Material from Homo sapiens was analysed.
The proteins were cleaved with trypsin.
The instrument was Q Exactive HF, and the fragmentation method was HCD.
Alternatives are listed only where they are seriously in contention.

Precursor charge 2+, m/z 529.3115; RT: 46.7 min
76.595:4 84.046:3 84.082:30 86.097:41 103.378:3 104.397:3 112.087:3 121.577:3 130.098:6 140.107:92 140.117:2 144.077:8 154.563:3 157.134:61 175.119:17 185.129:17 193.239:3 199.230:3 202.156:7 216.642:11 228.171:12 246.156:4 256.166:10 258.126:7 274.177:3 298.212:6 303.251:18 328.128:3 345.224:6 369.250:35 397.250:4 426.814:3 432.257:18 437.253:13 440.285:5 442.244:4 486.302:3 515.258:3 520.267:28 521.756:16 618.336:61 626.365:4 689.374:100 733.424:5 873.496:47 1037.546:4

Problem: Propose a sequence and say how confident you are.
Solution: ALK(+56.03)AWSVAR
ID confidence: fairly high

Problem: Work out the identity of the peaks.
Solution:
mz,ion
689.374,y6
157.134,a2
618.336,y5
873.496,y7
86.097,L/I immonium
369.250,b3
432.257,y4
185.129,b2
175.119,y1
437.253,y7++
228.171,internal K(+56.03)A-CO
256.166,internal K(+56.03)A
258.126,internal AW
298.212,internal LK(+56.03)
345.224,y3
440.285,b4
626.365,b5
246.156,y2
442.244,internal K(+56.03)AW
112.087,R-NH3 immonium

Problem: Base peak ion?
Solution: That's y6 at m/z 689.374, in other words the last 6 residues (AWSVAR), charge 1+.

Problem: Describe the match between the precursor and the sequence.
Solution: Theoretical m/z 529.3113; mass error +0.4 ppm.

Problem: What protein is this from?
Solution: Albumin (ALB, P02769, Bos taurus), residues 233 to 241.

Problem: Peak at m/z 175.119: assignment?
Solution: The peak at m/z 175.119 is assigned to y1, which represents the last residue (R), charge 1+.